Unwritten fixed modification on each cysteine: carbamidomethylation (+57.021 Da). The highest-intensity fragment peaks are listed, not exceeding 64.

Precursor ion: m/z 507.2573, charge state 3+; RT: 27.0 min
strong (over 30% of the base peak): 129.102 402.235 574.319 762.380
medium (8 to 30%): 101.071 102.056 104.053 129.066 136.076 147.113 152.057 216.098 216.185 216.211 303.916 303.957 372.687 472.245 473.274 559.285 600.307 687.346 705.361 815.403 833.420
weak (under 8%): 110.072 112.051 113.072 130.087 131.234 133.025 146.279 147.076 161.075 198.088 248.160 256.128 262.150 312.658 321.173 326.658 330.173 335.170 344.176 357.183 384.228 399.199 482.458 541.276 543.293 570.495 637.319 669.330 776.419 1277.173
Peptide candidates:
1. TNKGASQAGMTAPGTK (99%)
Formula: C61H106N20O23S; Calculated monoisotopic mass: 1518.7460 Da; Backbone bonds with an ion: 10 of 15; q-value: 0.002; Source protein: Calponin-1 (Cnn1, Q08091); Taxon: Mus musculus; Neutral mass: 1518.750 Da; Cleavage: one end was not made by the enzyme
Peak annotations: y4 402.235; y6 574.319; y8 762.380; y1-H2O 129.102; imm(M) 104.053; y5 473.274; imm(Q) 101.071; y7 705.361; y9 833.420; y1 147.113; b2 216.098; b7 687.346; b6 559.285; b9 815.403; int. GA 129.066; y8-H2O 2+ 372.687; y4-H2O 384.228; y1-NH3 130.087; b7 2+ 344.176; b7-H2O 669.330; b9-H2O 2+ 399.199; b2-H2O 198.088; y2 248.160; b6-H2O 541.276; b7-H2O 2+ 335.170; int. PGT 256.128

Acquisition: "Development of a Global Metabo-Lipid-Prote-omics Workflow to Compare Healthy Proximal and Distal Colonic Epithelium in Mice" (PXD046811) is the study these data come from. Sample: Mus musculus. The sample: genotype: wild type; health: healthy. Protein cleavage by trypsin. Recorded with HCD fragmentation (instrument: Q Exactive HF-X).